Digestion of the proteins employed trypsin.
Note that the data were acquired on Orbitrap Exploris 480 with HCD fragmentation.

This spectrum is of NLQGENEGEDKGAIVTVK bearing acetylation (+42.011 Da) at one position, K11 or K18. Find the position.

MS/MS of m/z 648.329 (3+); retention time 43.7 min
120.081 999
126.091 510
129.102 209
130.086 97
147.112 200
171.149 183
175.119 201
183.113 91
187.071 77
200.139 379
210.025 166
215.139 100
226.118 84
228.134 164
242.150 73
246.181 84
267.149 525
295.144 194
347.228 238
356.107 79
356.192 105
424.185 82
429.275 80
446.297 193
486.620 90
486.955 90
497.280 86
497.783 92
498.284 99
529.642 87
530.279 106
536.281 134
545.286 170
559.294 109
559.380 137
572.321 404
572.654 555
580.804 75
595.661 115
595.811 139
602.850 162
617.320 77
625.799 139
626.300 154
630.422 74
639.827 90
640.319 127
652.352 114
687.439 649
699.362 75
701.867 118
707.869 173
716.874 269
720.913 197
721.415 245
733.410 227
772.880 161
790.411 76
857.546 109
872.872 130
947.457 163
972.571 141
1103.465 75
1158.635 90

Assigned site K11: NLQGENEGEDK(+42.01)GAIVTVK. The ions y1 at 147.112, y3 at 347.228 and y7 at 687.439 fit K11 and not K18.

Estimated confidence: 90%
Fragment ions: y1 (147.112), y2 (246.181), y3 (347.228), y4 (446.297), y5 (559.380), y6 (630.422), y7 (687.439), y8 (857.546), y8++ (429.275), y9 (972.571), y11 (1158.635), b2 (228.134), b3 (356.192), y1-H2O (129.102), y1-NH3 (130.086), y4-NH3++ (215.139), a2 (200.139), int(GAI) (242.150), K(ac)-NH3 immonium (126.091)